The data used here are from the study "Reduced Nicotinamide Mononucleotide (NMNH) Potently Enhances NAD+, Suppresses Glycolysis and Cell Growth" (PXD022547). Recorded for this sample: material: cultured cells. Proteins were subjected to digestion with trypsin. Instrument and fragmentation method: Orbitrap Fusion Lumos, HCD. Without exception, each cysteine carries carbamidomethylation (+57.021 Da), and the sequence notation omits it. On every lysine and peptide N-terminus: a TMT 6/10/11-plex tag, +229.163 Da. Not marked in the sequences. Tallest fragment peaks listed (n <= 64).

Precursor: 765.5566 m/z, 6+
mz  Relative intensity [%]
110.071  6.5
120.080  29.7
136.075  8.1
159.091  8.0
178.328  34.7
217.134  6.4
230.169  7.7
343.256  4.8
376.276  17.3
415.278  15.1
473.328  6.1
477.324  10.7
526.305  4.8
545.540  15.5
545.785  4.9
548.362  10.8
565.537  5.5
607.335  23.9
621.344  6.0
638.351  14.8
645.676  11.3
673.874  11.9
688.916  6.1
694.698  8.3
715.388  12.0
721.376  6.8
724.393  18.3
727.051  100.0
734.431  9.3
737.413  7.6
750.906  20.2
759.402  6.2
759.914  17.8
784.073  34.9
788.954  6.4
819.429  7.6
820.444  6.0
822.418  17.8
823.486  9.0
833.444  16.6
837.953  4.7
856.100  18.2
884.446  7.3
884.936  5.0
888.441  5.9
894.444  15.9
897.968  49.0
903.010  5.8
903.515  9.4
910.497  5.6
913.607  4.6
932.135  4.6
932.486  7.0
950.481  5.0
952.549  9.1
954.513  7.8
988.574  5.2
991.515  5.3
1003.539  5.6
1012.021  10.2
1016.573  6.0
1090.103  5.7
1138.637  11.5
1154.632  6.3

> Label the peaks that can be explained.
  110.07 H immonium
  120.08 F immonium
  136.08 Y immonium
  230.17 cleaved tag
  376.28 y1
  415.28 y5++
  473.33 y2
  526.31 y11+++
  607.34 y13+++
  621.34 b3
  638.35 b9++
  645.68 y14+++
  673.87 b10++
  694.70 y15+++
  715.39 b11-H2O++
  724.39 b11++
  727.05 y16+++
  734.43 b4
  750.91 b12-H2O++
  759.91 b12++
  784.07 y18+++
  788.95 y11++
  822.42 y19+++
  833.44 b13++
  837.95 y12-NH3++
  856.10 y20+++
  894.44 y21+++
  897.97 b14++
  910.50 y13++
  932.14 y22+++
  954.51 b15++
  1012.02 b16++
  1138.64 b8

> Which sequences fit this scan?
DLYLASVFHATAFELDTDGNPFDQDIYGREELRSPK (prob. 0.99)

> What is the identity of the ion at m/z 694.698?
The signal at m/z 694.698 is annotated y15+++: the last 15 residues (FDQDIYGREELRSPK), charge 3+.

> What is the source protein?
Serpin H1 (SERPINH1, P50454), residues 345 to 380.